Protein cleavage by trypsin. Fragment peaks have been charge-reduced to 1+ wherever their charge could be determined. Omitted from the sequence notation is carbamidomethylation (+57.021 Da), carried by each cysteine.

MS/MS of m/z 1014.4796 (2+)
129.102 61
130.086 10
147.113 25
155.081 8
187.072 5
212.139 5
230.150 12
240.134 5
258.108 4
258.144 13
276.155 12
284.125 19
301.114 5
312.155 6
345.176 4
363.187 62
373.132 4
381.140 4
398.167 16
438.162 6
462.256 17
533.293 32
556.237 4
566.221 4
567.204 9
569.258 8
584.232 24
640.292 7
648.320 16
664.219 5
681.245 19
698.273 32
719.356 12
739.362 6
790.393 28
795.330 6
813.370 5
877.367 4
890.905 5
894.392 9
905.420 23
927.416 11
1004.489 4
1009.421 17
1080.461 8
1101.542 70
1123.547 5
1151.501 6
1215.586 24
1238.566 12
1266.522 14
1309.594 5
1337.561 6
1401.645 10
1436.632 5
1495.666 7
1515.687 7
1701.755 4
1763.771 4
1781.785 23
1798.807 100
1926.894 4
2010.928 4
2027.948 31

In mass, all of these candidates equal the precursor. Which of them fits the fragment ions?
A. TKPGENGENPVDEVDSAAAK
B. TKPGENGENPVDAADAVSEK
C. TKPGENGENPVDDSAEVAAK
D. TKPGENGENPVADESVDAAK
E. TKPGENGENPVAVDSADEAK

Selected: B, TKPGENGENPVDAADAVSEK. Counting the matched b and y ions gives 16 for A, 24 for B, 16 for C, 16 for D and 14 for E.

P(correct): 0.99
Labelled peaks:
ion	m/z
y1-H2O	129.10
y1-NH3	130.09
y1	147.11
internal PG	155.08
internal GE	187.07
b2-H2O	212.14
b2	230.15
internal DAA	258.11
y2-H2O	258.14
y2	276.16
internal PGE	284.13
internal GEN	301.11
internal PVD	312.16
y3-H2O	345.18
y3	363.19
internal DAAD	373.13
internal PGEN	398.17
y4	462.26
y5	533.29
internal PVDAAD	569.26
internal PGENGE	584.23
y6	648.32
y7	719.36
y8	790.39
b8	813.37
y18-H2O^2	890.91
y9	905.42
b9	927.42
y10	1004.49
y11	1101.54
b11	1123.55
y12	1215.59
b12	1238.57
b13	1309.59
y14	1401.65
b15	1495.67
y15	1515.69
y17	1701.76
y18-NH3	1781.79
y18	1798.81
y19	1926.89
precursor	2027.95